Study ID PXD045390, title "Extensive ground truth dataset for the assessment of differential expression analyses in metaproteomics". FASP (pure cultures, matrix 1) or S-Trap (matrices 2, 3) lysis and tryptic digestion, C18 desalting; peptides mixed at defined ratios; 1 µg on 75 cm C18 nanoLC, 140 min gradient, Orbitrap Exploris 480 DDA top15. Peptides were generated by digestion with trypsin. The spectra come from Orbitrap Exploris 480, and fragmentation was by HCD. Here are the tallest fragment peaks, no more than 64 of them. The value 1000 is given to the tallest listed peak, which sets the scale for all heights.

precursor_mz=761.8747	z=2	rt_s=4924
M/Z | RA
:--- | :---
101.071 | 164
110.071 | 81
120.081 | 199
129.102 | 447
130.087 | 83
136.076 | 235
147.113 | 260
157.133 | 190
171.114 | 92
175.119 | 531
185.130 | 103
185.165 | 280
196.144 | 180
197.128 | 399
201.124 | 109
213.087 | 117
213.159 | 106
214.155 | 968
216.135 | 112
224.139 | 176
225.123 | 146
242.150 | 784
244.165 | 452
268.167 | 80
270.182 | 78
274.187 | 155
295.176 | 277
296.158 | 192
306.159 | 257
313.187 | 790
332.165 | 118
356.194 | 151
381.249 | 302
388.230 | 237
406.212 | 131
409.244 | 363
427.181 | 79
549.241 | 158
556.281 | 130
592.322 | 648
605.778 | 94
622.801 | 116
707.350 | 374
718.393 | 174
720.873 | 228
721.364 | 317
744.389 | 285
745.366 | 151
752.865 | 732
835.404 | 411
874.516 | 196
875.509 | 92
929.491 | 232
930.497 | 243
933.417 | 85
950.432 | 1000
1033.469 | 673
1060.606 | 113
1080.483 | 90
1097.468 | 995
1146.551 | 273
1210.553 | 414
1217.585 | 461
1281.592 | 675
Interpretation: QLAIM[+15.9949]DQDGFNVR
Conf.: 0.90
PTMs: oxidation on M5; Molecular formula: C64H103N19O22S; Calculated mass: 1521.7246 Da; Cleavages seen: 10 of 12; Order not fixed by the main ion series: Q1-L2, G9-F10
Ion assignments:
a1 101.071
F immonium 120.081
internal LA-28 157.133
y1 175.119
internal LA 185.130
a2 214.155
b2-18 224.139
b2-17 225.123
b2 242.150
y2 274.187
b3-18 295.176
b3-17 296.158
b3 313.187
internal AIM[+15.9949] 332.165
y3 388.230
b4-17 409.244
y9^2+ 549.241
b5-17 556.281
y5 592.322
y10^2+ 605.778
y6 707.350
precursor-18^2+ 752.865
y7 835.404
y8 950.432
y9-64 1033.469
y9 1097.468
y10-64 1146.551
y10 1210.553
y11-64 1217.585
y11 1281.592